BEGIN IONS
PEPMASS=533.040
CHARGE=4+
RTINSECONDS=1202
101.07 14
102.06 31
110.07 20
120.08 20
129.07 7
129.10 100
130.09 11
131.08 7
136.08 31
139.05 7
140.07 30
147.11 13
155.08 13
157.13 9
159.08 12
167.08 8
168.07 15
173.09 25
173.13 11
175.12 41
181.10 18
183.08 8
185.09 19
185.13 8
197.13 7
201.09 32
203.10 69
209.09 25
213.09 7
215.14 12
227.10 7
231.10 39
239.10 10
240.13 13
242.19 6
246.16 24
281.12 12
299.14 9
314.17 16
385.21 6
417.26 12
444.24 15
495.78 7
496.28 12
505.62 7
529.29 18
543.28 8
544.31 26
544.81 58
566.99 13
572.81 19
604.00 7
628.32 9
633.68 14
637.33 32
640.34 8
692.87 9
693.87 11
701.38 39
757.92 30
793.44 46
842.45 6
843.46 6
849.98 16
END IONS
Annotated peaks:
* 102.06 = Imm-E
* 175.12 = y1
* 203.10 = a2
* 213.09 = b2-H2O
* 231.10 = b2
* 314.17 = internal AEI
* 385.21 = internal AEIA
* 444.24 = y7^2+
* 505.62 = y12^3+
* 529.29 = y13^3+
* 566.99 = y14^3+
* 572.81 = y9^2+
* 628.32 = y10-H2O^2+
* 633.68 = y16^3+
* 637.33 = y10^2+
* 692.87 = y11-NH3^2+
* 701.38 = y11^2+
* 757.92 = y12^2+
* 793.44 = y13^2+
* 849.98 = y14^2+
Peptide: TEAEIALKEKEAENERLR (prob. 0.90)
Mods: none | Chemical formula: C89H153N27O33 | Monoisotopic mass: 2128.1124 Da | Matched intensity: 40% | Protein: Plectin (PLEC, Q15149) | Position in protein: 1987-2004 | Stretches of unproven order: T1-E2, A3-E4, K10-E11, A12-L17

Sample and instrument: Taxonomy: Homo sapiens. Experimental condition: material: peripheral blood mononuclear cells; treatment: untreated control; extract: nuclear proteins; method: Q Exactive LC-MS/MS. The proteins underwent trypsin digestion. These are HCD spectra.